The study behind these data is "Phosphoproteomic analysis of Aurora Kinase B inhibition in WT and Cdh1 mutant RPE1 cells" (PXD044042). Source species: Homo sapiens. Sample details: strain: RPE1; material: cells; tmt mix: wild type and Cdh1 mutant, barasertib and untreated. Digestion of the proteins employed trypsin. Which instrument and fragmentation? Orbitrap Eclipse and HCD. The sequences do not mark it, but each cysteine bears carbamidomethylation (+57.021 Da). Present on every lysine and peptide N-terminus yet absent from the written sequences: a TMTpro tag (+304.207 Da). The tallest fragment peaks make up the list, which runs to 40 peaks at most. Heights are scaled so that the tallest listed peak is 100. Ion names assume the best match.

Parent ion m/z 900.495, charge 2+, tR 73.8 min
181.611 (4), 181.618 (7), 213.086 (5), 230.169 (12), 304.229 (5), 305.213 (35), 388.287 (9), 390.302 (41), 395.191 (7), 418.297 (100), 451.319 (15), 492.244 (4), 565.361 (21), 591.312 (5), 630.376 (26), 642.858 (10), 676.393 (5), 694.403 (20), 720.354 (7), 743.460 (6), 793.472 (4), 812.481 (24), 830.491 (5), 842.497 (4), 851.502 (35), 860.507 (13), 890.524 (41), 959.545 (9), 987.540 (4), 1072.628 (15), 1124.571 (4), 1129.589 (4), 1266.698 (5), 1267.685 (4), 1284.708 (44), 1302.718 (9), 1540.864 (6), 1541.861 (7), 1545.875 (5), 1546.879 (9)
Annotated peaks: 451.319 = y(1) +K, 565.361 = y(2) +N, 694.403 = y(3) +E, 793.472 = y(4) +V, 890.524 = y(5) +P, 418.297 = b(1) +L, 630.376 = b(3) +PD, 743.460 = b(4) +L, 676.393 = y(3)-H2O, 959.545 = y(6)-H3PO4, 1072.628 = y(7)-H3PO4, 1284.708 = y(9)-H3PO4, 642.858 = y(9)-H3PO4++, 812.481 = b(5)-H3PO4, 390.302 = a(1), 851.502 = p-H3PO4++, 213.086 = internal PD, 305.213 = tag ion
ID: LPDLS[+79.9663]PVENK
Confidence: 99%
Modified residues: phosphorylation on S5
Molecular formula: C65[13C]14H133N14[15N]4O26P
Monoisotopic mass: 1798.9727 Da
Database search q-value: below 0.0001
Protein match: Protein PRRC2C (PRRC2C, Q9Y520)
Position in protein: 2101-2110
Species: Homo sapiens